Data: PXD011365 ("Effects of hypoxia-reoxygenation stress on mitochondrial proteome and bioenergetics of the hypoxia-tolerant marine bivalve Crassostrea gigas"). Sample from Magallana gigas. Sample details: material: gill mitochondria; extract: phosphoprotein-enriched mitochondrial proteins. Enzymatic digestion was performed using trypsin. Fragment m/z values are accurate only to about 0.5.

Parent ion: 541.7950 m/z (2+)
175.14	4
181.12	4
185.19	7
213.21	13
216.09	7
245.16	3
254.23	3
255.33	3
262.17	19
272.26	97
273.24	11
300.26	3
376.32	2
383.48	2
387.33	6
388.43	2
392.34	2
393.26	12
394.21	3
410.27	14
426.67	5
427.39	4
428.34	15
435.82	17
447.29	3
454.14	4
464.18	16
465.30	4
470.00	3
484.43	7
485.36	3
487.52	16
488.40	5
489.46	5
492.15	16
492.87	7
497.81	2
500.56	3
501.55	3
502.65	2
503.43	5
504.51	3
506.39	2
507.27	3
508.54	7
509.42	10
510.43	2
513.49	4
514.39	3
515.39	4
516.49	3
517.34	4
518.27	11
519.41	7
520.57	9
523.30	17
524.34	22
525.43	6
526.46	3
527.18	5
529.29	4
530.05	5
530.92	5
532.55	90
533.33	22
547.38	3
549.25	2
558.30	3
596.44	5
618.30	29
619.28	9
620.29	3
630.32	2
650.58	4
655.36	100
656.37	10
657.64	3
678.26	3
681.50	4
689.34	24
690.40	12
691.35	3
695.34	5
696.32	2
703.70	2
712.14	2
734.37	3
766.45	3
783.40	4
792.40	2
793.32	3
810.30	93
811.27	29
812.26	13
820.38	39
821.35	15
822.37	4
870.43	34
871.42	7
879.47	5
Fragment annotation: 558.30 [y6]; 655.36 [y7 +P]; 783.40 [y8 +Q]; 870.43 [y9 +S]; 435.82 [y9^2]; 213.21 [b2 +VL]; 300.26 [b3 +S]; 428.34 [b4 +Q]; 596.44 [b6 +PA]; 879.47 [b9 +PAD]; 766.45 [y8-NH3]; 410.27 [b4-H2O]; 185.19 [a2]; 272.26 [a3]; 532.55 [precursor-H2O^2]; 656.37 [y7 M+1]; 871.42 [y9 M+1]
Call: VLSQPAPADGK
Probability correct: 99%
Mods: none
Formula: C47H79N13O16
Theoretical neutral mass: 1081.5768 Da
Precursor mass error: -1.2 ppm
Backbone bonds with an ion: 6 of 10
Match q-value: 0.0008
Protein: Calcitonin receptor (CGI_10011932, K1Q447)
Position in protein: 25-35
Organism: Magallana gigas
Residues whose order the peaks leave open: V1-L2, P7-D9, G10-K11